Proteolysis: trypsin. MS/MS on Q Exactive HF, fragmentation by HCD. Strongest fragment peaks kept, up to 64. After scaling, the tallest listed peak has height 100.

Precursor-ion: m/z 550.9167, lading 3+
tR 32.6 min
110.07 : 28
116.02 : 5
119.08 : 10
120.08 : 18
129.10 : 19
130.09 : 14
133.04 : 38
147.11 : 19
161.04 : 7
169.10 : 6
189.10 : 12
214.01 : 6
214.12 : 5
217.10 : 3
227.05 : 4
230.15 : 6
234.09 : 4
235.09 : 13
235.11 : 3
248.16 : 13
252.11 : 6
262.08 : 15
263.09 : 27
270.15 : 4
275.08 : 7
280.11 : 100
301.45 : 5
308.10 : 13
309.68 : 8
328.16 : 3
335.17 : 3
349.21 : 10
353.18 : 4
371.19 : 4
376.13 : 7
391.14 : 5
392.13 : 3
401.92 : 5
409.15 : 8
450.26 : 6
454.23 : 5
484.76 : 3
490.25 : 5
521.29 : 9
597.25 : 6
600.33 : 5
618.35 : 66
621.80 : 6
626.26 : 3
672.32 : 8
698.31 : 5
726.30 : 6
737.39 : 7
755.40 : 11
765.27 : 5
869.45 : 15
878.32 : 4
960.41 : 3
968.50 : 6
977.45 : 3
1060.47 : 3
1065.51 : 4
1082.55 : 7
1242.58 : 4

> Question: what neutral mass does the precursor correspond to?
1649.728 Da, where the mass equals 3 times (m/z − 1.00728).

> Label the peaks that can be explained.
147.11 (y1); 248.16 (y2); 349.21 (y3); 450.26 (y4); 521.29 (y5); 618.35 (y6); 309.68 (y6^2+); 755.40 (y7); 869.45 (y8); 968.50 (y9); 484.76 (y9^2+); 1082.55 (y10); 1242.58 (y11); 621.80 (y11^2+); 672.32 (y12^2+); 308.10 (b2); 409.15 (b3); 129.10 (y1-H2O); 130.09 (y1-NH3); 230.15 (y2-H2O); 600.33 (y6-H2O); 737.39 (y7-H2O); 391.14 (b3-H2O); 765.27 (b6-NH3); 878.32 (b7-H2O); 133.04 (a1); 280.11 (a2); 169.10 (internal PA); 214.12 (internal NV); 234.09 (internal TC[+57.0215]-CO); 252.11 (internal NH); 262.08 (internal TC[+57.0215]); 270.15 (internal PAT); 275.08 (internal C[+57.0215]N); 328.16 (internal NVN); 371.19 (internal PATT); 376.13 (internal TC[+57.0215]N); 110.07 (H immonium); 120.08 (F immonium)

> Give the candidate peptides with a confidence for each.
C[+57.0215]FTC[+57.0215]NVNHPATTTK
Certainty: 99%

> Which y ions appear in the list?
y1, y2, y3, y4, y5, y6, y7, y8, y9, y10, y11 and y12.

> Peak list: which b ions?
b2 and b3.

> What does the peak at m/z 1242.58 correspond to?
Identity of m/z 1242.58: y11 - the last 11 residues (CNVNHPATTTK), charge 1+.